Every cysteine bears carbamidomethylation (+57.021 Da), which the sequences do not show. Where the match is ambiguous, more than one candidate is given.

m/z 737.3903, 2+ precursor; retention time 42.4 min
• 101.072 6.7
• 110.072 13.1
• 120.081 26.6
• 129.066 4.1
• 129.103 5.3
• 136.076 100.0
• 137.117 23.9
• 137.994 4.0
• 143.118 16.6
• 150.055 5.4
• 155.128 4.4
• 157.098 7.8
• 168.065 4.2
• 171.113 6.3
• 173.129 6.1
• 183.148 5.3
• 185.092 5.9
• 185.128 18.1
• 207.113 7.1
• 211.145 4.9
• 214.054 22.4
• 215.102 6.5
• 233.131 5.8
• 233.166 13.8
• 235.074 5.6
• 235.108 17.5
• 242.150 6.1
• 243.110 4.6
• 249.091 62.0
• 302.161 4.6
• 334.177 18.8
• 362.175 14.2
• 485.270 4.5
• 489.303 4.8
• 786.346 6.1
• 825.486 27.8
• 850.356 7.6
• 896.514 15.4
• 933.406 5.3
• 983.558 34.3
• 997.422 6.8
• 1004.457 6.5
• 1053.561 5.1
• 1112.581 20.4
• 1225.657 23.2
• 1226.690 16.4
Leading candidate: TM(ox)LESAGGLIQTAR(+10)
Reliability: good
Modifications: oxidation on M2 and a heavy SILAC label on R14
Mass error: +8.7 ppm
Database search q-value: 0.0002
Neutral mass: 1472.766 Da
Peak assignments:
  185.128 y1
  485.270 y4
  825.486 y8
  896.514 y9
  983.558 y10
  1112.581 y11
  1225.657 y12
  249.091 b2
  362.175 b3
  185.092 b2-CH4SO
  1053.561 b11-CH4SO
  334.177 a3
  101.072 imm(Q)

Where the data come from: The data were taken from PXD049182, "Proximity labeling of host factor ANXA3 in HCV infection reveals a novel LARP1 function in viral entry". The sample: organism: Homo sapiens; hepatitis C virus; strain: Huh7.5; material: cell lysate streptavidin pull-down; extract: biotinylated proteins, streptavidin enrichment, in-gel trypsin digest. Protease for the digest: trypsin. Precursors were fragmented using HCD; instrument: Q Exactive.